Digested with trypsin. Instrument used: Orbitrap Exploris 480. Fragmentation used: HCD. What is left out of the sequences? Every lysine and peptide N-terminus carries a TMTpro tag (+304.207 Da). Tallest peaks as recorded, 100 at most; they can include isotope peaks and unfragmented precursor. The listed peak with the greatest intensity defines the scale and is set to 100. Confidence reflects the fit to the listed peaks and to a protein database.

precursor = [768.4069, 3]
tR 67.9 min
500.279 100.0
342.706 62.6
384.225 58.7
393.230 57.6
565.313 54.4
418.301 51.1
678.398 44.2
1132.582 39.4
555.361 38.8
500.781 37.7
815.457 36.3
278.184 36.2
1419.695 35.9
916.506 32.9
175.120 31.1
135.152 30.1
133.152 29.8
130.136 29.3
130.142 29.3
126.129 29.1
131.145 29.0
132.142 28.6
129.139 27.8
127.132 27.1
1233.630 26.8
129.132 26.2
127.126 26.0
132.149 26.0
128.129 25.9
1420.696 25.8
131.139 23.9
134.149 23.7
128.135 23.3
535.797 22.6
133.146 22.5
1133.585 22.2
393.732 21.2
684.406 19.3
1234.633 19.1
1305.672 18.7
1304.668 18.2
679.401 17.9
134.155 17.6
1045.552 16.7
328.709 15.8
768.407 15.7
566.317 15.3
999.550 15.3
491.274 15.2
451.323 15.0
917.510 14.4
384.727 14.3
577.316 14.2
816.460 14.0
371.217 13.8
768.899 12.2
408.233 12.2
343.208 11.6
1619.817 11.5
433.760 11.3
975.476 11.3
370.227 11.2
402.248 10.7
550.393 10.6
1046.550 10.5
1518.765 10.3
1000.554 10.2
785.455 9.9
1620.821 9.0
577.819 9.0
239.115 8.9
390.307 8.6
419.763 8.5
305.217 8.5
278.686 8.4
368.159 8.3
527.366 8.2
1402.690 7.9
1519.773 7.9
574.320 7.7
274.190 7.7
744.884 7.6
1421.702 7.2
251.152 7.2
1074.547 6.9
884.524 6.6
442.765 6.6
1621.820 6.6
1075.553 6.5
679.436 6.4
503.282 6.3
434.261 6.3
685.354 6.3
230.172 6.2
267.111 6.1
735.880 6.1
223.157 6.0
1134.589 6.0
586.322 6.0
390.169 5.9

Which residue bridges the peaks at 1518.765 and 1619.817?
The gap comes to 101.052. The residue that fits is threonine (T), residue mass 101.048.

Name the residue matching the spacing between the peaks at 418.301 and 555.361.
It works out to 137.060, which fits histidine (H) (residue mass 137.059).

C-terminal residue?
Arginine [R].

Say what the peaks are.
* 175.120 = y1 +R
* 274.190 = y2 +V
* 402.248 = y3 +Q
* 565.313 = y4 +Y
* 678.398 = y5 +I
* 815.457 = y6 +H
* 408.233 = y6++
* 916.506 = y7 +T
* 1045.552 = y8 +E
* 1132.582 = y9 +S
* 1233.630 = y10 +T
* 1304.668 = y11 +A
* 1419.695 = y12 +D
* 1518.765 = y13 +V
* 1619.817 = y14 +T
* 418.301 = b1 +L
* 555.361 = b2 +H
* 278.184 = b2++
* 684.406 = b3 +E
* 342.706 = b3++
* 785.455 = b4 +T
* 393.230 = b4++
* 884.524 = b5 +V
* 442.765 = b5++
* 999.550 = b6 +D
* 500.279 = b6++
* 535.797 = b7++ +A
* 586.322 = b8++ +T
* 744.884 = b11++ +SET
* 384.225 = b4-H2O++
* 433.760 = b5-H2O++
* 491.274 = b6-H2O++
* 577.316 = b8-H2O++
* 685.354 = b10-H2O++
* 735.880 = b11-H2O++
* 390.307 = a1
* 527.366 = a2
* 768.407 = p+++
* 223.157 = int HI-CO
* 239.115 = int TH
* 251.152 = int HI
* 267.111 = int HE
* 368.159 = int HET
* 305.217 = cleaved tag
* 126.129 = reporter
* 127.126 = reporter
* 127.132 = reporter
* 128.129 = reporter
* 128.135 = reporter
* 129.132 = reporter
* 129.139 = reporter
* 130.136 = reporter
* 130.142 = reporter
* 131.139 = reporter
* 131.145 = reporter
* 132.142 = reporter
* 132.149 = reporter
* 133.146 = reporter
* 133.152 = reporter
* 134.149 = reporter
* 134.155 = reporter
* 135.152 = reporter
* 278.686 = b2++ iso1
* 343.208 = b3++ iso1
* 384.727 = b4-H2O++ iso1
* 393.732 = b4++ iso1
* 434.261 = b5-H2O++ iso1
* 500.781 = b6++ iso1
* 566.317 = y4 iso1
* 577.819 = b8-H2O++ iso1
* 679.401 = y5 iso1
* 816.460 = y6 iso1
* 917.510 = y7 iso1
* 1000.554 = b6 iso1
* 1046.550 = y8 iso1
* 1133.585 = y9 iso1
* 1134.589 = y9 iso2
* 1234.633 = y10 iso1
* 1305.672 = y11 iso1
* 1420.696 = y12 iso1
* 1421.702 = y12 iso2
* 1519.773 = y13 iso1
* 1620.821 = y14 iso1
* 1621.820 = y14 iso2

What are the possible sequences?
LHETVDATSETHIYQVR - 99%

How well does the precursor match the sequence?
That is an error of +4.8 ppm, since the calculated m/z is 768.4032.

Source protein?
Cleavage and polyadenylation specificity factor subunit 2 (Cpsf2, O35218), residues 593 to 609.

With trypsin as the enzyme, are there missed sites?
None were missed.